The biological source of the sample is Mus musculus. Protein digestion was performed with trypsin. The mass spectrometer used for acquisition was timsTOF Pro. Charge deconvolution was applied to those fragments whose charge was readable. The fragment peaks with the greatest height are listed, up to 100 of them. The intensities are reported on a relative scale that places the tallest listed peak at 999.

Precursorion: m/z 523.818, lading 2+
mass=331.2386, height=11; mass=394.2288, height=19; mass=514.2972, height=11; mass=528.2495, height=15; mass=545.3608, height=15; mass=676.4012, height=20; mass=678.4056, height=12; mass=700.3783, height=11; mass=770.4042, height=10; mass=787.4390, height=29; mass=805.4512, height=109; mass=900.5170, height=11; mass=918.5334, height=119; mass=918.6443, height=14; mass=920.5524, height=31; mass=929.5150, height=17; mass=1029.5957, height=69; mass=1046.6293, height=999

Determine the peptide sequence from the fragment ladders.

The precursor appears at m/z 523.818 with charge 2+; its neutral mass is 1045.621 Da.

y series (read from the C-terminus; start 19.018, water plus a proton):
y(n) 331.2386: +312.2208 = perhaps R + R
y(n) 545.3608: +214.1222 = a mass that would fit L/I + T
y(n) 676.4012: +131.0404 = M
y(n) 805.4512: +129.0500 = E
y(n) 918.5334: +113.0822 = L/I
Spacing between the final y ion and MH+: 128.10 = K

With a proton (1.007) as the starting point, the b ladder from the N-terminus reads:
b(n) 787.4390: +786.4317 = a gap, not read here
b(n) 900.5170: +113.0780 = L/I
Last b ion to whole peptide (MH+, less water): 128.10 = K

b 787.4390 plus y 331.2386 differs from the neutral mass plus two protons by 71.04 = A

These singly charged ions give only part of the sequence: KLEM(214.1222 Da)ALK. Each L may be isoleucine.

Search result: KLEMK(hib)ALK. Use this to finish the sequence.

Gap 214.1222 -> K(hib) (214.132)
Whole peptide: calculated 1045.621 Da, measured 1045.621.

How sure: 90%
Peak identities:
  331.2386 y3
  394.2288 b6++
  545.3608 y4
  676.4012 y5
  770.4042 b6-NH3
  787.4390 b6
  805.4512 y6
  900.5170 b7
  918.5334 y7
  1046.6293 parent